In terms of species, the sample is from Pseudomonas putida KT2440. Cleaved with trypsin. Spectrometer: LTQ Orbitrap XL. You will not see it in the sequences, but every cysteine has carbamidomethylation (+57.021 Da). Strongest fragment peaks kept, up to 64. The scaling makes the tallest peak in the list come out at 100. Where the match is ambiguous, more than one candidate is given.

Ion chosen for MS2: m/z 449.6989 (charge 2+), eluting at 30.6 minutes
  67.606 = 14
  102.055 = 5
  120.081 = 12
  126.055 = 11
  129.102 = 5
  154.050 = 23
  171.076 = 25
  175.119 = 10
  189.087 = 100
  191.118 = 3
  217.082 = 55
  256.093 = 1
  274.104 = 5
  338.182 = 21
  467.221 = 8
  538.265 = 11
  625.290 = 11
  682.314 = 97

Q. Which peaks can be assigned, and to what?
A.
y1 +R	175.119
y2 +Y	338.182
y3 +E	467.221
y4 +A	538.265
y5 +S	625.290
y6 +G	682.314
b2 +SE	217.082
b3 +G	274.104
b3-H2O	256.093
a2	189.087
E immonium	102.055

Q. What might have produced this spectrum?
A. SEGSAEYR (confidence 99%)

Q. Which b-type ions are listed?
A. b2 and b3.

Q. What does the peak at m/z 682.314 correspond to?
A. m/z 682.314 represents y6, namely the last 6 residues (GSAEYR), charge 1+.

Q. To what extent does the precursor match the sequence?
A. Calculated m/z: 449.6987; error: +0.5 ppm.